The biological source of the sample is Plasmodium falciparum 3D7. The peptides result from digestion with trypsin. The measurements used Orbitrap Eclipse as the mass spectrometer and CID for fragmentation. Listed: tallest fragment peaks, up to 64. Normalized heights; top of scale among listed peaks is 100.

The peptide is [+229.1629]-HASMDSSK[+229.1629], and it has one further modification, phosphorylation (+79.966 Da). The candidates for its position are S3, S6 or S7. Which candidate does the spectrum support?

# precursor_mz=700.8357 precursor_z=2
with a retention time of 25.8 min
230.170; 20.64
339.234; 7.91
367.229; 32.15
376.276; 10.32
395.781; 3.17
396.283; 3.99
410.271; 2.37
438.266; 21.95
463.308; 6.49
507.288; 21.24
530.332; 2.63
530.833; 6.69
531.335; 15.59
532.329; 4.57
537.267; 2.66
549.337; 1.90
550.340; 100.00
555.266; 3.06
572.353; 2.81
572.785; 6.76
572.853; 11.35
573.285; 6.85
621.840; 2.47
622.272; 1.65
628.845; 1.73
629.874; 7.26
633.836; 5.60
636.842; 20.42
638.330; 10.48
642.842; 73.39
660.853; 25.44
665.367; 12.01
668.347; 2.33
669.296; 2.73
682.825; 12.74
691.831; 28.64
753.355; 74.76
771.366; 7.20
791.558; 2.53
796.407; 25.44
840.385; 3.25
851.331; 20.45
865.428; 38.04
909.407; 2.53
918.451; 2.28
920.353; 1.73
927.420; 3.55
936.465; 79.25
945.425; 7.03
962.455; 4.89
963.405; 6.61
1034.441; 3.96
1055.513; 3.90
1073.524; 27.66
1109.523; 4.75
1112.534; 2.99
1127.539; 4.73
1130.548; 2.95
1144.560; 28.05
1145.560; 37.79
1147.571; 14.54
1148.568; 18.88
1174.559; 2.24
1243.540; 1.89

Answer: S3 ([+229.1629]-HAS[+79.9663]MDSSK[+229.1629]). y3 at 550.340, y5 at 796.407 and b5 at 851.331 can be explained by S3 but not by S6. Checked against y3 at 550.340, y5 at 796.407 and b5 at 851.331: S3 fits, no fit for S7.

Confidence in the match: 99%
Ions assigned: y3 = 550.34, y7-H3PO4 = 936.47, b5-H3PO4 = 753.36, y6-H3PO4 = 865.43, b1 = 367.23, precursor-H2O^2+ = 691.83, y5 = 796.41, b2 = 438.27, b3-H3PO4 = 507.29, whole tag = 230.17, b5 = 851.33, y4 = 665.37, b4-H3PO4 = 638.33, y1 = 376.28, a1 = 339.23, y6 = 963.41, y2 = 463.31, y3-H2O = 532.33, y7 = 1034.44, b7-H3PO4 = 927.42, b6-H3PO4 = 840.39, a2 = 410.27, b6-H2O = 920.35